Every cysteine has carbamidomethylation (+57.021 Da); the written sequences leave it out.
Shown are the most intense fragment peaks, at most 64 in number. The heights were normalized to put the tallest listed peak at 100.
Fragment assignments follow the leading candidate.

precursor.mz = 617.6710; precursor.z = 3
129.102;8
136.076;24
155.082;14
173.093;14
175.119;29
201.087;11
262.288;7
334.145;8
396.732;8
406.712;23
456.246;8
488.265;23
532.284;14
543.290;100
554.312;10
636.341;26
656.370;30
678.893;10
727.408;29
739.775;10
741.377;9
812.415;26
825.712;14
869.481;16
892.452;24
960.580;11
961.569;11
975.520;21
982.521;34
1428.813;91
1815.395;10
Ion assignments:
| m/z | ion |
|---|---|
| 173.09 | internal EA-CO |
| 175.12 | y1+ |
| 201.09 | internal EA |
| 543.29 | y5+ |
| 656.37 | y6+ |
| 727.41 | y7+ |
| 741.38 | b7+ |
| 812.42 | b8+ |
| 869.48 | y9+ |
| 982.52 | b10+ |
Putative peptide: QALLEGEAVAAAALPEAAR
Posterior probability: 90%
Formula: C80H135N23O27
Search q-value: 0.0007
Order not shown by the fragments: Q1-E7, V9-A10, P15-A18

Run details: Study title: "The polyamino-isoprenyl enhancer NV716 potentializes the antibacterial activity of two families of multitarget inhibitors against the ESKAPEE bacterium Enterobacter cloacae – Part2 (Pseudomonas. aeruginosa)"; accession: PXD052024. This one is from Pseudomonas aeruginosa BWHPSA046. Experimental condition: strain: PAO1; material: total cell lysate; extract: streptavidin enrichment of desthiobiotin-clicked proteins. Proteins were subjected to digestion with trypsin. The data come from Q Exactive Plus. Fragments with a clear isotope pattern were recalculated as singly charged ions.